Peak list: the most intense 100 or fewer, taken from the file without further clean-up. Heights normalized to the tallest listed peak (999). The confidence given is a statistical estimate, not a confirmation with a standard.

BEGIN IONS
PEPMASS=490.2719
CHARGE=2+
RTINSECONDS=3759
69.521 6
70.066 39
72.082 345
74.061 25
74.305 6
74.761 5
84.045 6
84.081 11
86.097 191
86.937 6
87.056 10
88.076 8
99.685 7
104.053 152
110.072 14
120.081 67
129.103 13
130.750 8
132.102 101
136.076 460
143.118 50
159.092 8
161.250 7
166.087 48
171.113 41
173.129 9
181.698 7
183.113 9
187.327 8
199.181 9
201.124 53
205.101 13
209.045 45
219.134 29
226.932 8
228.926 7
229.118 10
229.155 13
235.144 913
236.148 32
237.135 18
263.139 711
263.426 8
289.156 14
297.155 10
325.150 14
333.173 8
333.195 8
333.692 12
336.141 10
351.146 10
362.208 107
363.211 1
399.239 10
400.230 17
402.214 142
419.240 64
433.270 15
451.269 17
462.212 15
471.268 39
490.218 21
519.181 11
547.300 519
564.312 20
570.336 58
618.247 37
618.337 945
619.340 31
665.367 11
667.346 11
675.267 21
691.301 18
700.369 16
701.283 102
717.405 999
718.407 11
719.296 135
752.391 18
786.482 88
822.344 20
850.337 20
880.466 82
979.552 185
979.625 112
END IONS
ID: VYVAGAPRF
Match probability: 0.99
Close rivals: none found
Formula: C47H70N12O11
Monoisotopic mass: 978.5287 Da
Bond coverage: 6 of 8
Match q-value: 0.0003
What each peak is: y1 at 166.087, y3 at 419.240, y5 at 547.300, y6 at 618.337, y7 at 717.405, y8 at 880.466, b2 at 263.139, b3 at 362.208, y3-NH3 at 402.214, a2 at 235.144, internal-VA-CO at 143.118, internal-VA at 171.113, internal-AGAP at 297.155, immonium P at 70.066, immonium V at 72.082, immonium F at 120.081, immonium Y at 136.076, a2 isotope at 236.148, b3 isotope at 363.211, y6 isotope at 619.340, y7 isotope at 718.407

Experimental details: Sample organism: Homo sapiens. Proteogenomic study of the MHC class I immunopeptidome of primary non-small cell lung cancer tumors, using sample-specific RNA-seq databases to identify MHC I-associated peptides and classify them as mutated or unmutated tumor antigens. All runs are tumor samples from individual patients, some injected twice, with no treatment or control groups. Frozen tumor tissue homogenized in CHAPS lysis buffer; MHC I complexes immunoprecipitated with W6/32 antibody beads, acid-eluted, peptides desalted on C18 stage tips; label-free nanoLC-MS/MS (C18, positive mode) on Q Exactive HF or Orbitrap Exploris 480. Recorded for this sample: material: lung tumor tissue; clinical group: non-small cell lung carcinoma; extract: MHC class I immunoprecipitation (W6/32), eluted peptides. The peptides were measured without protease digestion.